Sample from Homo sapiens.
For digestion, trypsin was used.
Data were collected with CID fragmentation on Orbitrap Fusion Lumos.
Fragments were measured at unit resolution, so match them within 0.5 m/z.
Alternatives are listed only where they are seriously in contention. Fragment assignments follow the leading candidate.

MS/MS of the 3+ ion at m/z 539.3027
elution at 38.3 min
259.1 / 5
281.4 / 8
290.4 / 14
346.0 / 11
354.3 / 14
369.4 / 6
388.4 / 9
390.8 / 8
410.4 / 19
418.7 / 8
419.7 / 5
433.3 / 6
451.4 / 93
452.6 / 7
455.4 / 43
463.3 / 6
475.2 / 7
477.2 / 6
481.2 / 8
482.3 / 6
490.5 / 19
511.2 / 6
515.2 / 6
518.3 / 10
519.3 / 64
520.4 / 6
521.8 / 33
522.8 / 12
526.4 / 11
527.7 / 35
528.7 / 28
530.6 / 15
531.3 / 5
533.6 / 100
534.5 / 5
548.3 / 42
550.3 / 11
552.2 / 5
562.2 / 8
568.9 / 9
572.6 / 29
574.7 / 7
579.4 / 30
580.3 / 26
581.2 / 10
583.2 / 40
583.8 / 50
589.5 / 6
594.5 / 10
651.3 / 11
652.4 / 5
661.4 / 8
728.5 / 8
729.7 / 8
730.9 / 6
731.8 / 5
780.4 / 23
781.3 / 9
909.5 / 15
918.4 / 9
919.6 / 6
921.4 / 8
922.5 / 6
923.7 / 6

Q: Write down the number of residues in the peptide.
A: Its length is 8 residues.

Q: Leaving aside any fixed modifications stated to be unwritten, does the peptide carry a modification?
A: Yes. The peptide carries the following: a TMTpro tag on the N-terminus and a TMTpro tag on K8.

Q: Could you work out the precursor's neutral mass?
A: 1614.886 Da, where the mass equals 3 times (m/z − 1.00728).

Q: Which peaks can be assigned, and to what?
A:
451.4 y1
579.4 y2
290.4 y2^2
354.3 y3^2
418.7 y4^2
433.3 b1
651.3 b3
780.4 b4
390.8 b4^2
909.5 b5
455.4 b5^2
583.2 b7^2
533.6 precursor-H2O^3
452.6 y1 M+1
652.4 b3 M+1
781.3 b4 M+1

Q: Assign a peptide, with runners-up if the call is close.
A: [TMTpro]-QFAEEQQK[TMTpro] - 99%

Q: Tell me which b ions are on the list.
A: b1, b3, b4, b5 and b7.

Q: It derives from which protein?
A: Synergin gamma (SYNRG, Q9UMZ2), residues 118 to 125.

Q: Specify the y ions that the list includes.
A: y1, y2, y3 and y4.